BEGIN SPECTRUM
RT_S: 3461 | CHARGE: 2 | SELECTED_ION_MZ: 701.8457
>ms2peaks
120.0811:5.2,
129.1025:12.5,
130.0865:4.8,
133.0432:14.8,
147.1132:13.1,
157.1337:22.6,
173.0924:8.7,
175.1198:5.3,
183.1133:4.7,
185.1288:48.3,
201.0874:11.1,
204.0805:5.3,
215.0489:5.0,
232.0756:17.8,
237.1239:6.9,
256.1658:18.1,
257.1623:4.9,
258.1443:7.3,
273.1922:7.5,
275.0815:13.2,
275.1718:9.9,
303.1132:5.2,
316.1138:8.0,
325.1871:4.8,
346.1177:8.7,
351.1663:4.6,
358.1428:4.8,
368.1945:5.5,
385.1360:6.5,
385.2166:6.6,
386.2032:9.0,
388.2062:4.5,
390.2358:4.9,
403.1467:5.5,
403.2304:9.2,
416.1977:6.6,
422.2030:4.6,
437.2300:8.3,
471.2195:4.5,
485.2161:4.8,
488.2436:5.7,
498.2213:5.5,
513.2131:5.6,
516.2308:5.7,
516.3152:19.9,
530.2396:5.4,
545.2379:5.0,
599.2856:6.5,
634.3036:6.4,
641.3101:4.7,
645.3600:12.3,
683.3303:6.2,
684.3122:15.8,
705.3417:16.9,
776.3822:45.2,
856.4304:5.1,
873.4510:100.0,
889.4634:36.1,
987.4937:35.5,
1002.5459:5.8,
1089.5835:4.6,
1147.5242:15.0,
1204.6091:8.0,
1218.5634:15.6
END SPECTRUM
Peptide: LAAC[Carbamidomethyl]NPMELQQK (very strong)
Elemental formula: C58H99N17O19S2 | Calculated mass: 1401.6745 Da | Bonds covered: 9 of 11 | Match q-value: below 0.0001 | Protein: Polypeptide N-acetylgalactosaminyltransferase 5 (Galnt5, Q8C102) | Residues: 910-921
Peaks accounted for: [(873.4510, "y7"), (185.1288, "b2"), (987.4937, "y8"), (157.1337, "a2"), (516.3152, "y4"), (256.1658, "b3"), (232.0756, "int AC[Carbamidomethyl]"), (1218.5634, "y10"), (1147.5242, "y9"), (133.0432, "C(cam) immonium"), (275.0815, "int C[Carbamidomethyl]N"), (147.1132, "y1"), (129.1025, "y1-18"), (645.3600, "y5"), (275.1718, "y2"), (403.2304, "y3"), (386.2032, "y3-17"), (346.1177, "int AC[Carbamidomethyl]N"), (437.2300, "y7^2"), (258.1443, "y2-17"), (416.1977, "b4"), (385.2166, "y3-18"), (599.2856, "int PMELQ"), (513.2131, "b5-17"), (530.2396, "b5"), (204.0805, "int AC[Carbamidomethyl]-28"), (303.1132, "int AAC[Carbamidomethyl]"), (856.4304, "y7-17"), (257.1623, "y2-18"), (130.0865, "y1-17"), (358.1428, "int PME")]

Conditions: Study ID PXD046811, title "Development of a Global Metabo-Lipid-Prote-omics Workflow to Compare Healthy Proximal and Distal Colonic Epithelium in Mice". The analysed material came from Mus musculus. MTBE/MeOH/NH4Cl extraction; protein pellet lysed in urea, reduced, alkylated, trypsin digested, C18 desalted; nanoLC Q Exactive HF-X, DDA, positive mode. Recorded for this sample: genotype: wild type; health: healthy. Digestion was done with trypsin. Acquisition details: instrument Q Exactive HF-X, fragmentation HCD.